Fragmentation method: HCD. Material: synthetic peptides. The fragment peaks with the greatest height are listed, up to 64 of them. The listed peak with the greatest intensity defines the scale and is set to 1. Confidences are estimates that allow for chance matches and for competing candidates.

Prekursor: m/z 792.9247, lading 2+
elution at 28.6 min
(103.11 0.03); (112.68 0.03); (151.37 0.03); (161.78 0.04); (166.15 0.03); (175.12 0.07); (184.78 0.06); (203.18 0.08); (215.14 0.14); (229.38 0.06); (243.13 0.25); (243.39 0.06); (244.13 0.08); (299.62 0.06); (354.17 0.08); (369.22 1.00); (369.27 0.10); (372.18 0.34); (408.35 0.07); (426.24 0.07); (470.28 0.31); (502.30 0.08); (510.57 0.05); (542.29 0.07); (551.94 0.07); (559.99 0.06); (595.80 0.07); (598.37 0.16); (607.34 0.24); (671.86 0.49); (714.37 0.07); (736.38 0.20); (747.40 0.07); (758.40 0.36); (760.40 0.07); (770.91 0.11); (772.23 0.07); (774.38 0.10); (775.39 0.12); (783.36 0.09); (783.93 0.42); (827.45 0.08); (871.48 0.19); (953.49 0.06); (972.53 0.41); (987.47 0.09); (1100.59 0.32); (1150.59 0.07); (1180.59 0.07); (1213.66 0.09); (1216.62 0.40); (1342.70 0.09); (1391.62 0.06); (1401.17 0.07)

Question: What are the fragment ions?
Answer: 175.12 y1; 215.14 a2; 243.13 b2; 354.17 b3-H2O; 369.22 y3; 372.18 b3; 470.28 y4; 598.37 y5; 607.34 y10++; 671.86 y11++; 714.37 b6; 736.38 y12++; 758.40 y6; 783.93 precursor-H2O++; 827.45 b7; 871.48 y7; 972.53 y8; 987.47 b8; 1100.59 y9; 1213.66 y10; 1216.62 b10; 1342.70 y11

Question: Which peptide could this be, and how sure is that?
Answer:
1. LEELQTLC[+57.0215]KTPPR	0.99

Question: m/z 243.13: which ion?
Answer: m/z 243.13, ion b2, the first 2 residues (LE), charge 1+.

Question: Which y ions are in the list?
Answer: y1, y3, y4, y5, y6, y7, y8, y9, y10, y11 and y12.